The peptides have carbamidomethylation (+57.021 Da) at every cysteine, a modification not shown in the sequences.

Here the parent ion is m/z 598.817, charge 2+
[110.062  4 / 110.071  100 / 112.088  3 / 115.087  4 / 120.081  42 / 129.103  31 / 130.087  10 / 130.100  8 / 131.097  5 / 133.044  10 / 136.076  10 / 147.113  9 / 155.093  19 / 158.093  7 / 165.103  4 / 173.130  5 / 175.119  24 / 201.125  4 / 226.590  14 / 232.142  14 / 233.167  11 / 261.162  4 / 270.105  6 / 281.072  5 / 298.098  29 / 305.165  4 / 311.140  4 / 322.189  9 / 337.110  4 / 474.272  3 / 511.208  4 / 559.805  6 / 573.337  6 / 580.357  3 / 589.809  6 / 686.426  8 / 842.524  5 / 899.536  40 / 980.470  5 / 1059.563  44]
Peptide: HCGGVIVLEGR
Assignment confidence: confident, 99%
Lower-ranked matches: none found
Mods: only the fixed ones | Explained intensity: 59% | Backbone bonds with an ion: 8 of 10 | Neutral mass: 1195.619 Da
Marked peaks:
* 110.07 = imm. H
* 112.09 = imm. R-NH3
* 133.04 = imm. C(cam)
* 158.09 = y1-NH3
* 175.12 = y1
* 232.14 = y2
* 270.11 = a2
* 298.10 = b2
* 337.11 = b3-H2O
* 474.27 = y4
* 511.21 = b5
* 573.34 = y5
* 589.81 = prec-H2O²⁺
* 686.43 = y6
* 842.52 = y8
* 899.54 = y9
* 1059.56 = y10

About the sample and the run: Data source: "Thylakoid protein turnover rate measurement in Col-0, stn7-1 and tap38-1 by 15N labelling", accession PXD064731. Taxonomy: Arabidopsis thaliana. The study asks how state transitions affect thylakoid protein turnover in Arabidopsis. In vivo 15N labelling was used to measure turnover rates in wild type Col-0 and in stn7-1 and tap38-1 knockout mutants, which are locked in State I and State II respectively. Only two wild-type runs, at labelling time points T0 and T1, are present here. Protease: trypsin. MS/MS on Orbitrap Exploris 240, fragmentation by HCD.